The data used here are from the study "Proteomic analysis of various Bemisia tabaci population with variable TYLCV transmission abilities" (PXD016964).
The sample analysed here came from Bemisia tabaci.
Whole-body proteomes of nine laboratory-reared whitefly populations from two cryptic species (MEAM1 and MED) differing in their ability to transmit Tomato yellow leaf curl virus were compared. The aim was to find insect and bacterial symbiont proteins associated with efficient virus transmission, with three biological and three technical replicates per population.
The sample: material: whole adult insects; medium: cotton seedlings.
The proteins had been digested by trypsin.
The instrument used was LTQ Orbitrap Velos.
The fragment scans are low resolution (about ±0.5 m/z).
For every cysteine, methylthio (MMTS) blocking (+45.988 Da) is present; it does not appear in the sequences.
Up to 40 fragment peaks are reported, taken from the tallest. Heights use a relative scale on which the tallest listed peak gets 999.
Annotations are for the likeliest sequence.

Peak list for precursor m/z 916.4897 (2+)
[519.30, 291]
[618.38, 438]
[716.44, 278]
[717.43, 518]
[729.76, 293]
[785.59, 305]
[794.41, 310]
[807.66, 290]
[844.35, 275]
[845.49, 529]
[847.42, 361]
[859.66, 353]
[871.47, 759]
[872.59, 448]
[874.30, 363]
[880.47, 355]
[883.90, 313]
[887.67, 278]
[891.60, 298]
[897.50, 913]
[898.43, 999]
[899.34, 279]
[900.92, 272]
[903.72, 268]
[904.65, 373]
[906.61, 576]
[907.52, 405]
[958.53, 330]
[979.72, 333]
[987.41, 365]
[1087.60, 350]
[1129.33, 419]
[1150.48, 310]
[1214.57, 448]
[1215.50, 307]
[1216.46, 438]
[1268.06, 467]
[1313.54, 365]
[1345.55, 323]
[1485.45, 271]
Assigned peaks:
- 845.49: y(8)
- 717.43: y(7)
- 1214.57: b(10)
- 618.38: y(6)
- 1216.46: y(11)
- 1313.54: b(11)
- 987.41: b(8)
- 874.30: b(7)
- 1087.60: y(10)
- 958.53: y(9)
- 1345.55: y(12)
- 794.41: y(14)++
- 1215.50: b(10) isotope
- 729.76: y(13)++
- 519.30: y(5)
First choice: IMELEEELKVVGN(deam)SLK
Est. probability: 95%
Competing matches: nothing close
PTMs: deamidation on N13; Theoretical neutral mass: 1830.9649 Da; Explained intensity: 36%; Bonds covered: 10 of 15